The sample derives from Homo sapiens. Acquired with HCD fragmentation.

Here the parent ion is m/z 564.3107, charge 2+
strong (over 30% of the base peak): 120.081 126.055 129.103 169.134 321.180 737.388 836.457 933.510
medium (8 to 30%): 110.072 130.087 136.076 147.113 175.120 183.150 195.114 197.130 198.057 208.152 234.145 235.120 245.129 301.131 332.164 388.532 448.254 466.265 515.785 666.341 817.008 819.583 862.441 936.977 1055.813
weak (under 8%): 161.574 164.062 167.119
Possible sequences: {"PPPVATPFSSK": 0.99}
PTMs: none
Chemical formula: C53H82N12O15
Mass error: +4.1 ppm
Explained intensity: 66%
Bond coverage: 7 of 10
From protein: Zyxin (ZYX, Q15942)
Protein positions: 174-184
Protein's organism: Homo sapiens
Order not shown by the fragments: A5-F8
Labelled peaks: {"147.11": "y1", "234.15": "y2", "321.18": "y3", "737.39": "y7", "836.46": "y8", "933.51": "y9", "515.79": "y10(2+)", "195.11": "b2", "129.10": "y1-H2O", "130.09": "y1-NH3", "167.12": "a2", "169.13": "int PV-CO", "197.13": "int PV", "245.13": "int PF", "332.16": "int PFS", "120.08": "Imm-F"}